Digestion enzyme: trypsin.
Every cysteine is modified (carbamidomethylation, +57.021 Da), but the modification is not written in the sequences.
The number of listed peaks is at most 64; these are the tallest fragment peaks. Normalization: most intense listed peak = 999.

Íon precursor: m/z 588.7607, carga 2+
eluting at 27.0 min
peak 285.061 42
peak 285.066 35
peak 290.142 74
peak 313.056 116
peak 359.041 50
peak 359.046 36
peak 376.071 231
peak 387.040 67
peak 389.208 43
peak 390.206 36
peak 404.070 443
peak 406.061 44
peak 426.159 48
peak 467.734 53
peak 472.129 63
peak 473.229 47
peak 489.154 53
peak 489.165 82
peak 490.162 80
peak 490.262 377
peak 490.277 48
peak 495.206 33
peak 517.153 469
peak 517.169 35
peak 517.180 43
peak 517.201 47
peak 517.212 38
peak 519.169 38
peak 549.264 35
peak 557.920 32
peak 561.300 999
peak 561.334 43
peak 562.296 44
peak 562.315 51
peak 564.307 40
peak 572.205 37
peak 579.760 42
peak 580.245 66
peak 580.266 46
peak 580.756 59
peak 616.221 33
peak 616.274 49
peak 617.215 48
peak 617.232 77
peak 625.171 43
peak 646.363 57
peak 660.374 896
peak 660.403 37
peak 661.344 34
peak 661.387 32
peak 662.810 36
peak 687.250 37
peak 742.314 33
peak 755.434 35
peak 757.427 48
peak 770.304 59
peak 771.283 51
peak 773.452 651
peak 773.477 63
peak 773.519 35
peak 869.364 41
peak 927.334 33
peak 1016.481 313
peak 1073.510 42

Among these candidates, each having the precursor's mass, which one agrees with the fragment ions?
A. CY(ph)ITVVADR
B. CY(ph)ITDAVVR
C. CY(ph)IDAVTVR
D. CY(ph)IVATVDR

(D)
Ion matches (b and y): 6 for A, 5 for B, 5 for C and 11 for D.

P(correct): 0.99
Interpreted peaks:
290.142	y_2
376.071	a_2
389.208	y_3
404.070	b_2
473.229	y_4-17
489.154	a_3
490.262	y_4
517.153	b_3
561.300	y_5
579.760	prec-18^2
580.245	prec-17^2
580.266	prec-18^2+i
616.221	b_4
660.374	y_6
687.250	b_5
755.434	y_7-18
770.304	b_6-18
773.452	y_7
869.364	b_7-18
1016.481	y_8